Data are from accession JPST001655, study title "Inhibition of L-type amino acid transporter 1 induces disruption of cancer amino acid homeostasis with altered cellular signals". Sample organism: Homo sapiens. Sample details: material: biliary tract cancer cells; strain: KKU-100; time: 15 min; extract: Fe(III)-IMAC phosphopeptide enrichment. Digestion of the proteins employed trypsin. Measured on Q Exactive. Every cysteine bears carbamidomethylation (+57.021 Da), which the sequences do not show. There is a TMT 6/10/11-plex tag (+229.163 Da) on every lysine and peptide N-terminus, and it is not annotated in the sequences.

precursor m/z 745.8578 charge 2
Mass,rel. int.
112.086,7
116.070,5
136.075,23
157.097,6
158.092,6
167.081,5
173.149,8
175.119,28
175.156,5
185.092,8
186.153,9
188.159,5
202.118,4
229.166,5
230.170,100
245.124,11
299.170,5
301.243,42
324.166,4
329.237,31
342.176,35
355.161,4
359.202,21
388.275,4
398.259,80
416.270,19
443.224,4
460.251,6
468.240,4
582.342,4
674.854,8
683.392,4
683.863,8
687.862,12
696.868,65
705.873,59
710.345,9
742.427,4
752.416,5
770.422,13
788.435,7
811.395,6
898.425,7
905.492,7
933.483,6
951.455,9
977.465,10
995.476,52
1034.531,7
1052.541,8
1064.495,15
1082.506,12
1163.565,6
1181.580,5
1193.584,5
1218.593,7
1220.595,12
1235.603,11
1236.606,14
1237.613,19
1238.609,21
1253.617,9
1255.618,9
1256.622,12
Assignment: VS[Phospho]PSTSYTPSR (prob. 98%)
PTMs: phosphorylation on S2
Formula: C58[13C]4H101N15[15N]O24P
Calculated mass: 1489.7017 Da
Explained intensity: 64%
Cleavages seen: 8 of 10
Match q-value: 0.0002
Order not fixed by the main ion series: S6-Y7, P9-S10
Peak assignments: 112.086 = immonium R-NH3, 136.075 = immonium Y, 157.097 = int. PS-CO, 158.092 = y(1)-NH3, 167.081 = int. PS-H2O, 175.119 = y(1), 185.092 = int. PS, 230.170 = whole tag, 245.124 = y(2)-NH3, 301.243 = a(1), 329.237 = b(1), 342.176 = y(3)-NH3, 359.202 = y(3), 398.259 = b(2)-H3PO4, 443.224 = y(4)-NH3, 460.251 = y(4), 468.240 = a(2), 582.342 = b(4)-H3PO4, 683.392 = b(5)-H3PO4, 696.868 = precursor-H3PO4(2+), 710.345 = y(6), 770.422 = b(6)-H3PO4, 811.395 = y(7), 898.425 = y(8), 933.483 = b(7)-H3PO4, 977.465 = y(9)-H2O, 995.476 = y(9), 1034.531 = b(8)-H3PO4, 1064.495 = y(10)-H3PO4